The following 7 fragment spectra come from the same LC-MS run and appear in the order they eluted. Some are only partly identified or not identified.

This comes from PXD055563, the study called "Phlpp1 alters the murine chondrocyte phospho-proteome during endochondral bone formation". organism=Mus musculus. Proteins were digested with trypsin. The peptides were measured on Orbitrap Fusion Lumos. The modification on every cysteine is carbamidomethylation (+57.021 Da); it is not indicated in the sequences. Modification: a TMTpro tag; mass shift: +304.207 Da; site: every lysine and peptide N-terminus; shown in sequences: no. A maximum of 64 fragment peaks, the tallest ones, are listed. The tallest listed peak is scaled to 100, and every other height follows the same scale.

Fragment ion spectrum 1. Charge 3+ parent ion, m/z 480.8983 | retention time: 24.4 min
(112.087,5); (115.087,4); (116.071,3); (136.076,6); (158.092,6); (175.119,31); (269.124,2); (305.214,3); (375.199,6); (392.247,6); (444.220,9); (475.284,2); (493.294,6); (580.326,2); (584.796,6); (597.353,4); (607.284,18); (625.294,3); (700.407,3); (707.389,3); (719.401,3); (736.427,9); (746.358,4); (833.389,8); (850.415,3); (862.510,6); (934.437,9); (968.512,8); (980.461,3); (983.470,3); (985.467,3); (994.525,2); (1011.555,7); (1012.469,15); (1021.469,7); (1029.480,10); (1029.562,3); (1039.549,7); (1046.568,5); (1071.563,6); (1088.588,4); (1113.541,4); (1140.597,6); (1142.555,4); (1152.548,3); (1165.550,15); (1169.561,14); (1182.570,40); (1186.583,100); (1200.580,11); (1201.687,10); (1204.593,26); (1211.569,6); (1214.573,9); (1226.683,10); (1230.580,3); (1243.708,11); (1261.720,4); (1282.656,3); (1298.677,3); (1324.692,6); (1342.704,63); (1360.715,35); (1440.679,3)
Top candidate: STSRYS(ph)AER, probability 0.99
Explained intensity: 22%
Source protein: BCLAF1 and THRAP3 family member 3 (Bclaf3, A2AG58)
Residues whose order the peaks leave open: Y5-S6, A7-E8
Labelled peaks:
mz,ion
112.087,imm(R-NH3)
136.076,imm(Y)
158.092,y1-NH3+
175.119,y1+
305.214,intact tag
375.199,y3+
392.247,b1+
444.220,y4-H3PO4+
475.284,b2-H2O+
493.294,b2+
580.326,b3+
584.796,b8-H3PO4++
607.284,y5-H3PO4+
719.401,b4-NH3+
736.427,b4+
850.415,y7-H3PO4+
968.512,b6-H3PO4+
1039.549,b7-H3PO4+
1440.679,precursor+

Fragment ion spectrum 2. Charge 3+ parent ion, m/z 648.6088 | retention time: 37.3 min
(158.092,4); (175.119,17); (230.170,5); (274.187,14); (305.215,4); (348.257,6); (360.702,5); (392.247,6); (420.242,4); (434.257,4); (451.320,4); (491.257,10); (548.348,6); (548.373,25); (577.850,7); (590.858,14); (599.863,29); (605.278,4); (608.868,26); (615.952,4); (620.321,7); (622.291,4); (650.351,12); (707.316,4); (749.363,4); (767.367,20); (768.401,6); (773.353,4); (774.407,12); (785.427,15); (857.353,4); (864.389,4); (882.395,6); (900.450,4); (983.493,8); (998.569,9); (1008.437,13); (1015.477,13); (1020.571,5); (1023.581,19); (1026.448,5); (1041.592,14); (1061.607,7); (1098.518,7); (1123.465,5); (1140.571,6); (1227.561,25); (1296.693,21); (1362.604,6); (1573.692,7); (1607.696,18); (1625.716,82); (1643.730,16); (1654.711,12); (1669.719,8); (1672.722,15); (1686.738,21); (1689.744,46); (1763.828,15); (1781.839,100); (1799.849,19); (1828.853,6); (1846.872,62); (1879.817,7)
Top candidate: DRM(ox)DGS(ph)DFESTGAR, probability 0.90
Explained intensity: 13%
Source protein: Inhibitor of growth protein 5 (Ing5, Q9D8Y8)
Residues whose order the peaks leave open: R2-S6, F8-E9, S10-A13
Labelled peaks:
mz,ion
158.092,y1-NH3+
175.119,y1+
305.215,intact tag
392.247,a1+
420.242,b1+
491.257,y5+
548.348,a2+
615.952,precursor-H3PO4+++
749.363,y7-H2O+
767.367,y7+
774.407,b4-CH4SO+
864.389,y8-H2O+
882.395,y8+
1008.437,y10-H3PO4+
1123.465,y11-H3PO4+

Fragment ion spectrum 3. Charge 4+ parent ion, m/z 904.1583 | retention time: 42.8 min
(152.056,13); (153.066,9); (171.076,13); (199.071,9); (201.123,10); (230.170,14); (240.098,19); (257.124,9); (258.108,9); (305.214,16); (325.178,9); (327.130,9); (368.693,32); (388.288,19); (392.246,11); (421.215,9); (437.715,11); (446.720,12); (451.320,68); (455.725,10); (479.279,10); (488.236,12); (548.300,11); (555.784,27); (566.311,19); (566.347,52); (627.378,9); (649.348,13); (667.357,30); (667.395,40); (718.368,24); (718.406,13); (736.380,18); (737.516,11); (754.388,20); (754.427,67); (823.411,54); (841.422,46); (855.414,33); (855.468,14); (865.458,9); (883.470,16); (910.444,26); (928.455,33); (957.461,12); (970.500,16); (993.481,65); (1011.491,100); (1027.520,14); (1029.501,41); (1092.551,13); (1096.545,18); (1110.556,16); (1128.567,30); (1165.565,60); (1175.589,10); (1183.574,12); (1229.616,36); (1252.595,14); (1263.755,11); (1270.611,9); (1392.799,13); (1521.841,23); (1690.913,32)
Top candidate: SSSTSSSTVTSSAGSEQQNQSSS(ph)GSESTDK, probability 0.85; alternatively SSSTSSSTVTSSAGSEQQNQSS(ph)SGSESTDK, probability 0.10
The site of the modification is ambiguous.
Explained intensity: 61%
Source protein: RING1 and YY1-binding protein (Rybp, Q8CCI5)
Residues whose order the peaks leave open: S11-S23
Labelled peaks, taking the likeliest candidate:
mz,ion
201.123,int(TV)
240.098,int(EQ-H2O)
257.124,int(QQ)
258.108,int(EQ)
305.214,intact tag
392.246,b1+
451.320,y1+
479.279,b2+
548.300,b3-H2O+
566.311,b3+
566.347,y2+
649.348,b4-H2O+
667.357,b4+
667.395,y3+
736.380,b5-H2O+
754.388,b5+
754.427,y4+
823.411,b6-H2O+
841.422,b6+
865.458,y5-H2O+
883.470,y5+
910.444,b7-H2O+
928.455,b7+
970.500,y6+
1011.491,b8-H2O+
1027.520,y7+
1029.501,b8+
1096.545,y8-H3PO4+
1110.556,b9-H2O+
1128.567,b9+
1183.574,y9-H3PO4+
1229.616,b10+
1270.611,y10-H3PO4+

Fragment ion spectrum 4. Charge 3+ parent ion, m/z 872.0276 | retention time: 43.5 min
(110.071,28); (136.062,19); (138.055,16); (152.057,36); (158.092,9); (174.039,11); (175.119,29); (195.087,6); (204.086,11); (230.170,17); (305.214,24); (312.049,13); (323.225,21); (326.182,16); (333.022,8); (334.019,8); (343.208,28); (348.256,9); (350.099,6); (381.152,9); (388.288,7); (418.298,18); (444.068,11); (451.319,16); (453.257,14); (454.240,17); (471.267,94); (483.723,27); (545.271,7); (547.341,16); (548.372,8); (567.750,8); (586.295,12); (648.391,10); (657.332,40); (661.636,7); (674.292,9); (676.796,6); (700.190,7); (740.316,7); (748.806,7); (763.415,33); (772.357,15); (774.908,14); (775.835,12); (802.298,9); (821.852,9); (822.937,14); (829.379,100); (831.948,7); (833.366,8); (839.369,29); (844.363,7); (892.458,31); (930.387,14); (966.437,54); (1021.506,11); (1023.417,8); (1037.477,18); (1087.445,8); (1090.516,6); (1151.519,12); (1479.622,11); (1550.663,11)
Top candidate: IETDEES(ph)CDNAHGDADQPAR, probability 0.99
Explained intensity: 70%
Source protein: Remodeling and spacing factor 1 (Rsf1, E9PWW9)
Residues whose order the peaks leave open: S7-D9, P18-A19
Labelled peaks:
mz,ion
110.071,imm(H)
158.092,y1-NH3+
175.119,y1+
195.087,int(HG)
305.214,intact tag
326.182,y3-NH3+
343.208,y3+
381.152,int(AHGD)
418.298,b1+
453.257,y4-H2O+
454.240,y4-NH3+
471.267,y4+
483.723,y9++
547.341,b2+
567.750,y11-NH3++
586.295,y5+
648.391,b3+
657.332,y6+
763.415,b4+
772.357,y7+
829.379,y8+
839.369,precursor-H3PO4+++
844.363,b12-H3PO4++
892.458,b5+
930.387,b14-H3PO4++
966.437,y9+
1021.506,b6+
1023.417,b16-H3PO4++
1037.477,y10+
1087.445,b17-H3PO4++
1090.516,b7-H3PO4+
1151.519,y11+
1479.622,b10-H3PO4+
1550.663,b11-H3PO4+

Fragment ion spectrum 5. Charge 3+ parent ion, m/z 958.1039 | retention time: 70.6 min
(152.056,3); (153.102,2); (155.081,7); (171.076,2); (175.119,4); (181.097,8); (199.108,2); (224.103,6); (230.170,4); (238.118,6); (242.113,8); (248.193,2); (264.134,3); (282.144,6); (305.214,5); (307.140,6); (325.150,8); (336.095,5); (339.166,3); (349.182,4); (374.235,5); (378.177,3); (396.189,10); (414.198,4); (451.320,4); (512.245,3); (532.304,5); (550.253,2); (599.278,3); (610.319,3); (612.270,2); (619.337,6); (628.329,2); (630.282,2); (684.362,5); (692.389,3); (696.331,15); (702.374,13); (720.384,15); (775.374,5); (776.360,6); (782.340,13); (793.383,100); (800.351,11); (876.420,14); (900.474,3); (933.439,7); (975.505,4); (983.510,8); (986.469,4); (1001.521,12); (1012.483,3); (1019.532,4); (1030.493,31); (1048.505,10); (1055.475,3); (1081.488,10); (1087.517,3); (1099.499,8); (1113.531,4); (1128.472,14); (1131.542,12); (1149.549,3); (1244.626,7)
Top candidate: S(ph)GTSTPTTPGSTAITPGT(ph)PPSYSSR, probability 0.90; alternatively SGT(ph)STPTTPGSTAITPGT(ph)PPSYSSR, probability 0.10
The site of the modification is ambiguous.
Explained intensity: 66%
Source protein: Microtubule-associated protein 2 (Map2, P20357)
Residues whose order the peaks leave open: S1-T3, S4-T15, P16-T18
Labelled peaks, taking the likeliest candidate:
mz,ion
155.081,int(PG)
175.119,y1+
181.097,int(TP-H2O)
199.108,int(TP)
224.103,int(PGS-H2O)
242.113,int(PGS)
264.134,int(PPS-H2O)
282.144,int(PPS)
305.214,intact tag
336.095,int(PGT(ph))
349.182,y3+
414.198,int(PGSTA)
512.245,y4+
532.304,b3-H3PO4+
599.278,y5+
612.270,b3-H2O+
619.337,b4-H3PO4+
630.282,b3+
696.331,y6+
720.384,b5-H3PO4+
775.374,y7-H2O+
776.360,y7-NH3+
793.383,y7+
800.351,b5-H2O+
876.420,y8-H3PO4+
933.439,y9-H3PO4+
1019.532,b8-H3PO4+
1030.493,y10-H3PO4+
1099.499,b8-H2O+
1128.472,y10+
1131.542,y11-H3PO4+
1244.626,y12-H3PO4+

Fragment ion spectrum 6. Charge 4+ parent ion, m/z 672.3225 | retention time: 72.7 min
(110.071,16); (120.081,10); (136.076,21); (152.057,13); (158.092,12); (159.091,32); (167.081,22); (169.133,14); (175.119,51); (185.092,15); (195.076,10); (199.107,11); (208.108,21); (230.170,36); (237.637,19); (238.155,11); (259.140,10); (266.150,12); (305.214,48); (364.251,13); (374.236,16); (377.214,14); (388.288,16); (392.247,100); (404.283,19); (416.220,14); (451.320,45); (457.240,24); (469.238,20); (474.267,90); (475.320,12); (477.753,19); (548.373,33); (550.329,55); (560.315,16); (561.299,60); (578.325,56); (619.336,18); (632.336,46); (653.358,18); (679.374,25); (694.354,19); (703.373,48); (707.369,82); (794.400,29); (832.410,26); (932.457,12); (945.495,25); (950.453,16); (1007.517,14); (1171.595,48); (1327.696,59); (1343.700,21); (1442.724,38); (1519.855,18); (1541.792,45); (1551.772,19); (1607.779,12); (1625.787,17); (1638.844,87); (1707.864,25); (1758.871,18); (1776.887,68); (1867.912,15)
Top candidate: SWESSS(ph)PVDRPELEAASPTTR, probability 0.65; alternatively SWESS(ph)SPVDRPELEAASPTTR, probability 0.30
The site of the modification is ambiguous.
Source protein: Zinc finger C3HC-type protein 1 (Zc3hc1, Q80YV2)
Labelled peaks, taking the likeliest candidate:
mz,ion
158.092,y1-NH3+
159.091,imm(W)
167.081,int(SP-H2O)
175.119,y1+
185.092,int(SP)
199.107,int(PT)
237.637,y4++
259.140,y2-NH3+
305.214,intact tag
364.251,a1+
377.214,y3+
392.247,b1+
457.240,y4-NH3+
474.267,y4+
550.329,a2+
560.315,b2-H2O+
561.299,y5+
578.325,b2+
632.336,y6+
679.374,a3+
694.354,int(PVDRPE)
703.373,y7+
707.369,b3+
794.400,b4+
832.410,y8+
945.495,y9+
950.453,b6-H3PO4+
1171.595,y11+
1327.696,y12+
1442.724,y13+
1541.792,y14+
1638.844,y15+
1707.864,y16-H3PO4+

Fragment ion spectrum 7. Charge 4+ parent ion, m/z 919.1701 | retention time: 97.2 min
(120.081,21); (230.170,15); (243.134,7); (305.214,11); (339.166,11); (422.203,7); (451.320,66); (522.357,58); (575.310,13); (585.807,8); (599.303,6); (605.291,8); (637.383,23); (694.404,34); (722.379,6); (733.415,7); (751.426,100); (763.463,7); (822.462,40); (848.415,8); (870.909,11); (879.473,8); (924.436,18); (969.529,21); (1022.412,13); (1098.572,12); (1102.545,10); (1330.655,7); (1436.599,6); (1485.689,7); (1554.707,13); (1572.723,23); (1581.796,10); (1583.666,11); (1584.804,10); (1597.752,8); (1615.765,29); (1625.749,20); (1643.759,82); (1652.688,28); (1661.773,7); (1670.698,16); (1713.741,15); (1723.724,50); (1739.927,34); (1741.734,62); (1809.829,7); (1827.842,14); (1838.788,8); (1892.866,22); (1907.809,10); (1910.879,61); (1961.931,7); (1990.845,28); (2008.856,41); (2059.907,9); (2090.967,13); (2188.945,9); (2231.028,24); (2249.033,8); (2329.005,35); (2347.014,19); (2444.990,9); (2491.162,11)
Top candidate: SNS(ph)FSDEREFSAPST(ph)PTGTLEFAGGDAK, probability 0.40; alternatively SNS(ph)FSDEREFSAPS(ph)TPTGTLEFAGGDAK, probability 0.20; alternatively S(ph)NSFSDEREFSAPST(ph)PTGTLEFAGGDAK, probability 0.15; alternatively S(ph)NSFSDEREFSAPS(ph)TPTGTLEFAGGDAK, probability 0.05; alternatively another sequence or form, probability 0.20
The site of the modification is ambiguous.
Labelled peaks, taking the likeliest candidate:
mz,ion
120.081,imm(F)
243.134,int(LE)
305.214,intact tag
451.320,y1+
522.357,y2+
575.310,b3-H3PO4+
599.303,int(PTGTLE)
605.291,b8-H3PO4++
637.383,y3+
694.404,y4+
722.379,b4-H3PO4+
733.415,y5-H2O+
751.426,y5+
822.462,y6+
870.909,b13-H3PO4++
924.436,b6-H3PO4+
969.529,y7+
1022.412,b6+
1098.572,y8+
1436.599,b9+
1485.689,b10-H3PO4+
1572.723,b11-H3PO4+
1583.666,b10+
1643.759,b12-H3PO4+
1652.688,b11-H2O+
1670.698,b11+
1713.741,a12+
1723.724,b12-H2O+
1741.734,b12+
1827.842,b14-H3PO4+
1838.788,b13+
1907.809,b14-H2O+
2008.856,b15-H3PO4+
2444.990,b19-H2O+